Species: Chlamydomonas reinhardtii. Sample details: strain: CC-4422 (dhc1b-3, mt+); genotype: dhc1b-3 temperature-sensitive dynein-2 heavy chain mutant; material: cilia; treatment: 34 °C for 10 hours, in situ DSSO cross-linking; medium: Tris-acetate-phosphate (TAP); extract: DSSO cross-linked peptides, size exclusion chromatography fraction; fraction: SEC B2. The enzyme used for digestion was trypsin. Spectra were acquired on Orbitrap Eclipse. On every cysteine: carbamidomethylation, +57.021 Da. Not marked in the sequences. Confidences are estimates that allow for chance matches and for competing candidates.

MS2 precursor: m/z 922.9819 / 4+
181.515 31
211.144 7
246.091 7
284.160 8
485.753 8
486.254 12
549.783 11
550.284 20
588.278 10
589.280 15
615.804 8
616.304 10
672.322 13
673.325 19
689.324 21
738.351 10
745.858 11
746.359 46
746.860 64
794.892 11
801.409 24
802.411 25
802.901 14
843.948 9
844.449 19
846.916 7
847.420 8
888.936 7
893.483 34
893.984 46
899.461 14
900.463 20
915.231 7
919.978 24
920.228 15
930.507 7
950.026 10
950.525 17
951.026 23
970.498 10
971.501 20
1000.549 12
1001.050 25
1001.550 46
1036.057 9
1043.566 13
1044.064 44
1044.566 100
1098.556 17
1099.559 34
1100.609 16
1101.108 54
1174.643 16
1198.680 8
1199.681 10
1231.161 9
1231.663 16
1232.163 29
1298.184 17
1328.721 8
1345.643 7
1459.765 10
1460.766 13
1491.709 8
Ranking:
  SYSHITPLAQMNFISTLVNIMEGVLKPENLSNK | very likely
Molecular formula: C164H266N42O50S2 | Share of listed intensity explained: 14% | Bonds covered: 10 of 32 | Measured neutral mass: 3687.898 Da | Residues whose order the peaks leave open: S1-I5, P7-L8, M11-N12, S15-E22, G23-K26, P27-K33
Assigned peaks: 485.753: b9++ | 549.783: b10++ | 588.278: b5+ | 672.322: b12++ | 689.324: b6+ | 745.858: b13++ | 801.409: y7+ | 899.461: b8+ | 970.498: b9+ | 1043.566: y19++ | 1098.556: b10+ | 1198.680: y11+ | 1199.681: y11+ isotope